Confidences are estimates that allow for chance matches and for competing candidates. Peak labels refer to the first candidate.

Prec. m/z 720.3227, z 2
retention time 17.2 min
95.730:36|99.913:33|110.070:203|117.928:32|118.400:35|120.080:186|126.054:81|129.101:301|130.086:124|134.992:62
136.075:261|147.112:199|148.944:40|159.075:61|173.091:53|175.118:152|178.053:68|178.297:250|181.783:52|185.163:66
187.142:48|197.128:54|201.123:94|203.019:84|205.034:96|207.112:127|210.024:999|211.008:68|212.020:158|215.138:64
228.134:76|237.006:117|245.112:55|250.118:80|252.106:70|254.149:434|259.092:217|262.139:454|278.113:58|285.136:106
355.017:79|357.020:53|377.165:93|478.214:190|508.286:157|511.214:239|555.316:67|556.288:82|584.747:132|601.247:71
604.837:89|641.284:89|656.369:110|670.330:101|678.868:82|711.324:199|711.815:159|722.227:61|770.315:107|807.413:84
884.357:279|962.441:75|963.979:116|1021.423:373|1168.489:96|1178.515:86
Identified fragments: 147.112 is y1, 262.139 is y2, 377.165 is y3, 478.214 is y4, 770.315 is y6, 884.357 is y7, 1021.423 is y8, 511.214 is y8 2+, 1168.489 is y9, 584.747 is y9 2+, 641.284 is y10 2+, 159.075 is b2, 556.288 is b5, 670.330 is b6, 962.441 is b8, 1178.515 is b10, 129.101 is y1-H2O, 130.086 is y1-NH3, 245.112 is y2-NH3, 254.149 is b3-H2O, 711.324 is precursor-H2O 2+, 711.815 is precursor-NH3 2+, 187.142 is int. TL-CO, 197.128 is int. TL-H2O, 215.138 is int. TL, 250.118 is int. NY-CO, 252.106 is int. HN, 278.113 is int. NY, 285.136 is int. FH, 110.070 is imm H, 120.080 is imm F, 136.075 is imm Y
Proposed peptides:
1. GTLFHNYETDDK (prob. 99%)
Theoretical neutral mass: 1438.6365 Da | Precursor error: -3.9 ppm | Matched intensity: 56% | Bonds covered: 9 of 11 | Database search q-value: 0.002 | Measured neutral mass: 1438.631 Da

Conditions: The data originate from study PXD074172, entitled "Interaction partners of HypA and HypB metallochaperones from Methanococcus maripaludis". The biological source of the sample is Methanococcus maripaludis. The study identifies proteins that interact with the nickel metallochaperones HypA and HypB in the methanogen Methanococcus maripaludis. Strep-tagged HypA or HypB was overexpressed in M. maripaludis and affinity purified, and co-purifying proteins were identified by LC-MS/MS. Recorded for this sample: material: Strep-Tactin affinity-purified protein complexes. Cleaved with trypsin. Mass spectrometer: Orbitrap Fusion Lumos.